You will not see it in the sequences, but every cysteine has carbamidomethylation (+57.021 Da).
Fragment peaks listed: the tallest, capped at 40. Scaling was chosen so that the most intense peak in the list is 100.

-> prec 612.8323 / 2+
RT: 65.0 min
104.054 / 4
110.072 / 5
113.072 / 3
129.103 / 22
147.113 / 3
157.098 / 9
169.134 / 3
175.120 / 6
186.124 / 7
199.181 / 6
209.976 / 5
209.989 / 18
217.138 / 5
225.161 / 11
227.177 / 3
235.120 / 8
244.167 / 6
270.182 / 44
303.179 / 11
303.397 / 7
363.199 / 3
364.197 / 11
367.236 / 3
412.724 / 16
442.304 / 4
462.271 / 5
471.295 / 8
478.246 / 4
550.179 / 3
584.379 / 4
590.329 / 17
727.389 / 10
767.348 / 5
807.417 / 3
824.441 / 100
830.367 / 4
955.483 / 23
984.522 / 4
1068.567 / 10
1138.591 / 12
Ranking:
1) GVIMPHQVTSR, probability 99%
Modifications: none | Elemental formula: C52H89N17O15S | Theoretical neutral mass: 1223.6445 Da | Error: +4.5 ppm | Share of listed intensity explained: 69% | Cleavages seen: 8 of 10 | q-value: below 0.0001 | Order not fixed by the main ion series: G1-V2, T9-S10
Marked peaks:
104.054 / 4 imm(M)
110.072 / 5 imm(H)
113.072 / 3 n/a
129.103 / 22 a2
147.113 / 3 n/a
157.098 / 9 b2
169.134 / 3 n/a
175.120 / 6 y1
186.124 / 7 n/a
199.181 / 6 n/a
209.976 / 5 n/a
209.989 / 18 n/a
217.138 / 5 n/a
225.161 / 11 n/a
227.177 / 3 n/a
235.120 / 8 PH internal
244.167 / 6 n/a
270.182 / 44 b3
303.179 / 11 n/a
303.397 / 7 n/a
363.199 / 3 y3
364.197 / 11 y6++
367.236 / 3 n/a
412.724 / 16 y7++
442.304 / 4 n/a
462.271 / 5 y4
471.295 / 8 n/a
478.246 / 4 y8++
550.179 / 3 n/a
584.379 / 4 n/a
590.329 / 17 y5
727.389 / 10 y6
767.348 / 5 n/a
807.417 / 3 y7-NH3
824.441 / 100 y7
830.367 / 4 n/a
955.483 / 23 y8
984.522 / 4 n/a
1068.567 / 10 y9
1138.591 / 12 n/a

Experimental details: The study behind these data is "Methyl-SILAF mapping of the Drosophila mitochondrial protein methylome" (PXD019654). organism=Drosophila melanogaster. Proteins were proteolysed with trypsin. Frag. method: HCD.